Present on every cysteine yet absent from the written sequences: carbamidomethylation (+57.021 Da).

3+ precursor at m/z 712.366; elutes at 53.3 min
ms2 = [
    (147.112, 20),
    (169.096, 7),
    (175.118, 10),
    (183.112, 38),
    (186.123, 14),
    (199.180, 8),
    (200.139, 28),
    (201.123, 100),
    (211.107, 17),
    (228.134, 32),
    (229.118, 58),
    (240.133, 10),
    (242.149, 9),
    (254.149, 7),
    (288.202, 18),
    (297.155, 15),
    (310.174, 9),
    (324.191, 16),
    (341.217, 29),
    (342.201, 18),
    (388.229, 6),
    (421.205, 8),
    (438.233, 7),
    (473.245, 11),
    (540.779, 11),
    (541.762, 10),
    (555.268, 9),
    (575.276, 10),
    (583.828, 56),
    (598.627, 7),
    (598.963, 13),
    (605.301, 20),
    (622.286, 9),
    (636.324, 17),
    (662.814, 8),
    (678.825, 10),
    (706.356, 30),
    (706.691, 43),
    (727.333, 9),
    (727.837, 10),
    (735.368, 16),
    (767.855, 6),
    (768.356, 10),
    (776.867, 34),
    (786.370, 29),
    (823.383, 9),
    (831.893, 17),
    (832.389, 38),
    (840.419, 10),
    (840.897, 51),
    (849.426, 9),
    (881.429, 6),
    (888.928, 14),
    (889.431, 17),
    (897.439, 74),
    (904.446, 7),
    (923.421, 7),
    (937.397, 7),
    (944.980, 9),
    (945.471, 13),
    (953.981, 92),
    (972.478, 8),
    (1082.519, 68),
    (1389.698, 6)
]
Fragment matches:
y1 +K: 147.112
y2 +Y: 310.174
y3 +Q: 438.233
y6 +NTD: 768.356
y8(2+) +RR: 540.779
y9(2+) +E: 605.301
y10(2+) +D: 662.814
y11(2+) +E: 727.333
y12(2+) +V: 776.867
y13(2+) +Q: 840.897
y14(2+) +L: 897.439
y14(3+): 598.627
y15(2+) +L: 953.981
y15(3+): 636.324
b2 +EV: 229.118
b3 +L: 342.201
b14(2+): 849.426
y3-NH3: 421.205
y13-H2O(2+): 831.893
y13-NH3(2+): 832.389
y14-NH3(2+): 888.928
y15-H2O(2+): 944.980
y15-NH3(2+): 945.471
b2-H2O: 211.107
b3-H2O: 324.191
b14-H2O(2+): 840.419
b15-H2O(2+): 904.446
a2: 201.123
prec-H2O(3+): 706.356
prec-NH3(3+): 706.691
int. QV-CO: 200.139
int. QV: 228.134
int. LQ: 242.149
int. LQV: 341.217
y14(3+) M+1: 598.963
y11(2+) M+1: 727.837
y14-NH3(2+) M+1: 889.431
First choice: EVLLQVEDERRNTDQYK
Confidence: fairly high, 90%
Also possible: none in contention
Mods: none
Elemental formula: C90H147N27O33
Matched intensity: 69%
Protein's organism: Sparus aurata
Precursor neutral mass: 2134.076 Da
Order not shown by the fragments: E1-V2, N12-D14

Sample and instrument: Organism: Sparus aurata. The sample: material: skin mucus; treatment: hypoxia. Proteolysis: trypsin. What were the spectra measured on? Q Exactive.